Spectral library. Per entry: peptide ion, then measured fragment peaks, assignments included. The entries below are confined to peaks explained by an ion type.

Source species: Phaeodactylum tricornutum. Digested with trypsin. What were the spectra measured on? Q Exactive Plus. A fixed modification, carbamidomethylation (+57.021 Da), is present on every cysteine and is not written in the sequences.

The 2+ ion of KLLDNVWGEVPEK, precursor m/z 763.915
	1285.639; 14 y11
	1172.551; 8 y10
	1154.625; 14 b10
	1057.529; 8 y9
	1055.546; 17 b9
	844.416; 18 y7
	683.409; 10 b6
	658.338; 12 y6
	472.273; 15 y4
	470.296; 9 b4
	373.207; 100 y3
	355.195; 7 y3-18
	276.155; 7 y2
	258.143; 10 y2-18
	227.174; 7 int. LL
	227.102; 27 int. PE
	199.180; 17 int. LL-28
	199.107; 14 int. PE-28
	197.128; 6 int. VP
	169.133; 6 int. VP-28
	159.091; 12 imm(W)
	147.112; 33 y1
	130.086; 16 y1-17
	129.102; 85 y1-18
Match confidence: confident

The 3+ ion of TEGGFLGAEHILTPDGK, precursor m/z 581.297
	1137.588; 16 y11
	880.495; 10 y8
	743.432; 10 y7
	630.345; 21 y6
	625.839; 10 y12^2+
	569.297; 13 y11^2+
	517.258; 23 y5
	416.213; 50 y4
	398.202; 11 y4-18
	288.117; 12 b3
	270.107; 15 b3-18
	262.118; 22 int. GGF
	231.097; 36 b2
	213.086; 13 b2-18
	204.134; 58 y2
	203.102; 100 a2
	187.071; 16 int. EG
	159.076; 30 int. EG-28
	147.112; 17 y1
	130.086; 13 y1-17
	129.102; 49 y1-18
	120.081; 99 imm(F)
Match confidence: confident